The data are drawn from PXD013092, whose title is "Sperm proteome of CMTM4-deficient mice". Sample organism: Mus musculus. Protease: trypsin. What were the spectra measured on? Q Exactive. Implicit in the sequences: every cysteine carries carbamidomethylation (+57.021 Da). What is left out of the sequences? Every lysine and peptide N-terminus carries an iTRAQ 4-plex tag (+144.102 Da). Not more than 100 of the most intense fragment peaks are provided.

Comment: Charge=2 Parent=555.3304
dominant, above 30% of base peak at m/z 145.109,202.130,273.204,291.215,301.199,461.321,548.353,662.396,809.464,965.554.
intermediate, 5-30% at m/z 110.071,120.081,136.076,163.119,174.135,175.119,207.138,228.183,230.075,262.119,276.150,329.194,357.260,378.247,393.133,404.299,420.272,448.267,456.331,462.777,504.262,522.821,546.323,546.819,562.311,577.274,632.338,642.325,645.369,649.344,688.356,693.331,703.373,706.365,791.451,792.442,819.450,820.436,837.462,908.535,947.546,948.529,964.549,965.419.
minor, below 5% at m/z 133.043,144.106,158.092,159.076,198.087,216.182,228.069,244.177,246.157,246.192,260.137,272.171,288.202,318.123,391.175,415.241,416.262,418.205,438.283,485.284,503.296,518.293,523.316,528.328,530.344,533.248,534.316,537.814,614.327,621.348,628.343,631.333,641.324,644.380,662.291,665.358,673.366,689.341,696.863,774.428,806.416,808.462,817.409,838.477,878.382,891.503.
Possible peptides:
- GVFNSGLK, 99%
Mods: only the fixed ones | Chemical formula: C45[13C]6H84N12[15N]2O13 | Matched intensity: 60% | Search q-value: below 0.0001 | Source protein: Succinate--CoA ligase [GDP-forming] subunit beta, mitochondrial (Suclg2, Q9Z2I8) | Protein positions: 95-102 | Protein's organism: Mus musculus
Assigned peaks:
m/z 120.08: imm F
m/z 145.11: cleaved tag
m/z 174.14: a1
m/z 202.13: b1
m/z 262.12: internal FN
m/z 273.20: a2
m/z 291.22: y1
m/z 301.20: b2
m/z 404.30: y2
m/z 420.27: a3
m/z 448.27: b3
m/z 461.32: y3
m/z 530.34: y4-H2O
m/z 534.32: a4
m/z 546.32: prec-H2O(2+)
m/z 546.82: prec-NH3(2+)
m/z 548.35: y4
m/z 562.31: b4
m/z 621.35: a5
m/z 631.33: b5-H2O
m/z 644.38: y5-H2O
m/z 645.37: y5-NH3
m/z 649.34: b5
m/z 662.40: y5
m/z 688.36: b6-H2O
m/z 689.34: b6-NH3
m/z 706.37: b6
m/z 791.45: y6-H2O
m/z 792.44: y6-NH3
m/z 809.46: y6
m/z 819.45: b7
m/z 891.50: y7-NH3
m/z 908.54: y7